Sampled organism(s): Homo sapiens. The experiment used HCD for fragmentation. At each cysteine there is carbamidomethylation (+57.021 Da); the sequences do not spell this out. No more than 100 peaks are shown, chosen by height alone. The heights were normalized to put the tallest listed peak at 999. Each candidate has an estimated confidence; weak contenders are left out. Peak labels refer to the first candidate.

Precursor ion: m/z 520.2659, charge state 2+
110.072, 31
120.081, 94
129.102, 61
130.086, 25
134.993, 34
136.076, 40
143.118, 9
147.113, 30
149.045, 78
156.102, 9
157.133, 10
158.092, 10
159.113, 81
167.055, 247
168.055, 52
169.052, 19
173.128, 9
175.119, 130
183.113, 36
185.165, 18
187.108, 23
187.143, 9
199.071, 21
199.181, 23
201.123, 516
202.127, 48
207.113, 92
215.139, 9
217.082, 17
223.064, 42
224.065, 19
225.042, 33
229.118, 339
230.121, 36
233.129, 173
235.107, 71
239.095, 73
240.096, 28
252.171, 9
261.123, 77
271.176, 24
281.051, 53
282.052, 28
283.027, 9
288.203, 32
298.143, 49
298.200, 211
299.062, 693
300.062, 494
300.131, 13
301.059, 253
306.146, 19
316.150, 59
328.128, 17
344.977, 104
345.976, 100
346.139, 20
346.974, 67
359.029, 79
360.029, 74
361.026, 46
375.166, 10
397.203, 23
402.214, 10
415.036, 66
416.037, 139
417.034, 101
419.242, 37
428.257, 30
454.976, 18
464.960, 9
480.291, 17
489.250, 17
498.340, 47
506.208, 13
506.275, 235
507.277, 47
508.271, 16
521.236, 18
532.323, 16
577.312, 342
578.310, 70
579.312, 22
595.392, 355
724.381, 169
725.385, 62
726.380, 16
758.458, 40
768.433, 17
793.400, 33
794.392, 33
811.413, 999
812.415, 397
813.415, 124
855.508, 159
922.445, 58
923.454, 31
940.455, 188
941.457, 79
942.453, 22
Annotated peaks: {"175.12": "y1+ +R", "288.20": "y2+ +L", "419.24": "y3+ +M", "506.28": "y4+ +S", "577.31": "y5+ +A", "724.38": "y6+ +F", "811.41": "y7+ +S", "940.46": "y8+ +E", "229.12": "b2+ +VE", "316.15": "b3+ +S", "158.09": "y1-NH3+", "271.18": "y2-NH3+", "402.21": "y3-NH3+", "489.25": "y4-NH3+", "793.40": "y7-H2O+", "794.39": "y7-NH3+", "397.20": "y7-H2O++", "922.45": "y8-H2O+", "298.14": "b3-H2O+", "201.12": "a2+", "199.07": "int ES-H2O", "207.11": "int SF-CO", "217.08": "int ES", "235.11": "int SF", "306.15": "int SFA", "120.08": "Imm-F", "202.13": "a2+ isotope", "230.12": "b2+ isotope", "507.28": "y4+ isotope", "578.31": "y5+ isotope", "579.31": "y5+ 2nd isotope", "725.39": "y6+ isotope", "812.42": "y7+ isotope", "813.42": "y7+ 2nd isotope", "923.45": "y8-H2O+ isotope", "941.46": "y8+ isotope", "942.45": "y8+ 2nd isotope"}
Leading candidate: VESFASMLR (firm)
Mods: none; Elemental formula: C45H74N12O14S; Monoisotopic mass: 1038.5168 Da; Error: +0.4 ppm; Bonds covered: 8 of 8; Measured neutral mass: 1038.517 Da